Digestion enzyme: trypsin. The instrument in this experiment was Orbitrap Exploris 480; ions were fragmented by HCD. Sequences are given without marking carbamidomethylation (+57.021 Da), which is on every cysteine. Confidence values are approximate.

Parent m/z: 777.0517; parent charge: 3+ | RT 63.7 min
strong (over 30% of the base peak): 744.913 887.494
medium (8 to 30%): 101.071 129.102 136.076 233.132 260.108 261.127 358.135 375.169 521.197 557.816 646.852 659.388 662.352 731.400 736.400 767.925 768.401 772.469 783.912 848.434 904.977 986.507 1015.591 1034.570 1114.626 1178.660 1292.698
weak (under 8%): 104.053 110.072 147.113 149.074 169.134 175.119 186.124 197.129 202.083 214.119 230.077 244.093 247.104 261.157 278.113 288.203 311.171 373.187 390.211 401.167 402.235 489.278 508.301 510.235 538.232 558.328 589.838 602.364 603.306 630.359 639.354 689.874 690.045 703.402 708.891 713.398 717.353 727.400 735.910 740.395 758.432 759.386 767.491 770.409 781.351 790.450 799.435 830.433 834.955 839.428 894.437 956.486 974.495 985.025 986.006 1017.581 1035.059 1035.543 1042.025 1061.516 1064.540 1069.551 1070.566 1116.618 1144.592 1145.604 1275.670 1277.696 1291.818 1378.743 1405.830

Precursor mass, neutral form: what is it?
That works out to 2328.133 Da: (m/z − 1.00728) × 3.

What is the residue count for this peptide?
Peptide length = 20 residues.

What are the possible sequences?
NDQYIESTTYPNLKPYPTGK
Assignment confidence: near certain, 99%

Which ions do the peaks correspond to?
Q immonium 101.07
y(1)-H2O 129.10
Y immonium 136.08
y(1) 147.11
y(2)-H2O 186.12
a(2) 202.08
b(2) 230.08
b(3) 358.14
y(4) 402.24
b(4) 521.20
y(10)^2 557.82
y(11)^2 639.35
y(6) 662.35
y(12)^2 689.87
int PNLKPY 713.40
y(13)^2 740.40
y(14)^2 783.91
y(7) 790.45
y(15)-H2O^2 839.43
y(15)^2 848.43
y(16)^2 904.98
y(17)^2 986.51
y(9) 1017.58
y(18)-NH3^2 1042.03
y(10) 1114.63
y(11) 1277.70
y(12) 1378.74
Probably co-isolated: M(ox)INYKDLGLVNTR, 2+, precursor 776.91. Ions: y(1) 175.12, b(2) 261.13, b(3) 375.17, y(3) 390.21, y(4) 489.28, b(4) 538.23, y(5) 602.36, y(6) 659.39, y(7) 772.47, b(6) 781.35, y(8) 887.49, b(7) 894.44, y(9) 1015.59, b(9) 1064.54, y(10) 1178.66, y(11) 1292.70